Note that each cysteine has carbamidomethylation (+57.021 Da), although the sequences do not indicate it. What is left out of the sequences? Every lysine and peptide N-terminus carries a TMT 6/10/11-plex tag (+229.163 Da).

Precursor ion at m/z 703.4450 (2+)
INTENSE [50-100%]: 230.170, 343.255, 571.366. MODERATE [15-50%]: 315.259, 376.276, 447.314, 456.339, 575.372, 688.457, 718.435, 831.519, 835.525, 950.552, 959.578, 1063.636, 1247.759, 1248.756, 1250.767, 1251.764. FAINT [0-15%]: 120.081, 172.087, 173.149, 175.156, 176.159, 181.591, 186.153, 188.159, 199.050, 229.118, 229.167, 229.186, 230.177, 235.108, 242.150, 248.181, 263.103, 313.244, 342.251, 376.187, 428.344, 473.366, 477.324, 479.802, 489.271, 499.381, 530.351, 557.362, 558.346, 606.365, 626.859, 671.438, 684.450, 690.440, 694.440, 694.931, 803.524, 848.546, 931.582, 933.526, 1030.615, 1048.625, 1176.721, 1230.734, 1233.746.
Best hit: LIDFLQAK
Match confidence: firm
Other possibilities: none
Mods: only the fixed ones | Elemental formula: C61[13C]8H114N12[15N]2O16 | Precursor mass error: +0.6 ppm | Explained intensity: 78% | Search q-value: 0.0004 | Taxon: Rattus norvegicus | Observed mass: 1404.875 Da
What each peak is: 376.28 [y(1)] | 447.31 [y(2)] | 575.37 [y(3)] | 688.46 [y(4)] | 835.53 [y(5)] | 950.55 [y(6)] | 1063.64 [y(7)] | 343.26 [b(1)] | 456.34 [b(2)] | 571.37 [b(3)] | 718.44 [b(4)] | 831.52 [b(5)] | 959.58 [b(6)] | 1030.62 [b(7)] | 557.36 [y(3)-H2O] | 558.35 [y(3)-NH3] | 933.53 [y(6)-NH3] | 315.26 [a(1)] | 428.34 [a(2)] | 690.44 [a(4)] | 803.52 [a(5)] | 931.58 [a(6)] | 694.44 [precursor-H2O^2+] | 694.93 [precursor-NH3^2+] | 229.12 [internal ID] | 235.11 [internal DF-CO] | 242.15 [internal LQ] | 263.10 [internal DF] | 376.19 [internal IDF] | 489.27 [internal IDFL] | 120.08 [imm(F)] | 230.17 [intact tag]

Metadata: The sample was sourced from Rattus norvegicus. Recorded for this sample: material: whole brain. Proteolysis was carried out with trypsin. Acquisition: HCD on Orbitrap Fusion.